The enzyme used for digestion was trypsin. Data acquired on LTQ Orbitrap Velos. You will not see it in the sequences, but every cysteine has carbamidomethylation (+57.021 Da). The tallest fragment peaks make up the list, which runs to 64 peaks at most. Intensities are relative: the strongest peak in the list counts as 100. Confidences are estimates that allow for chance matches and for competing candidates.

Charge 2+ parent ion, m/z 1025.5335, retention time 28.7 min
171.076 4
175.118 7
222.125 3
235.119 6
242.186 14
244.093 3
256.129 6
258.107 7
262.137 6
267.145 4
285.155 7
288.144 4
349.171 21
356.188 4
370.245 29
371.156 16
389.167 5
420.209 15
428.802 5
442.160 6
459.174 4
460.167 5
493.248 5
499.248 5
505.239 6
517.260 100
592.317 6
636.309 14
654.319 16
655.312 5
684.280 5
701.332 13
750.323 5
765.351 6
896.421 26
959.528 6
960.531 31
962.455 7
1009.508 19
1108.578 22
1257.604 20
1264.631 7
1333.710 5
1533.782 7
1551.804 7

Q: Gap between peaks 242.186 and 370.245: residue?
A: It works out to 128.059, which fits glutamine (Q) (residue mass 128.059).

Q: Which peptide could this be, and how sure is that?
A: LKQESDQLVLNQHPASDK
Confidence in the match: 99%

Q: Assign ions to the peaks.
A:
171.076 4 n/a
175.118 7 n/a
222.125 3 n/a
235.119 6 internal-HP
242.186 14 b2
244.093 3 internal-DQ
256.129 6 internal-PAS
258.107 7 internal-QE
262.137 6 y2
267.145 4 n/a
285.155 7 n/a
288.144 4 n/a
349.171 21 y3
356.188 4 n/a
370.245 29 b3
371.156 16 internal-PASD
389.167 5 n/a
420.209 15 y4
428.802 5 n/a
442.160 6 n/a
459.174 4 n/a
460.167 5 internal-QESD
493.248 5 internal-LNQH
499.248 5 y5-18
505.239 6 n/a
517.260 100 y5
592.317 6 n/a
636.309 14 y6-18
654.319 16 y6
655.312 5 n/a
684.280 5 n/a
701.332 13 n/a
750.323 5 n/a
765.351 6 y7-17
896.421 26 y8
959.528 6 n/a
960.531 31 n/a
962.455 7 n/a
1009.508 19 y9
1108.578 22 y10
1257.604 20 n/a
1264.631 7 n/a
1333.710 5 n/a
1533.782 7 n/a
1551.804 7 n/a

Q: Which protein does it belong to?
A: Desmoplakin (DSP, P15924), residues 329 to 346.

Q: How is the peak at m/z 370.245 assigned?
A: The m/z 370.245 peak is b3, meaning the first 3 residues (LKQ), charge 1+.

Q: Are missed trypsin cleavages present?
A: The count is 1, after K2.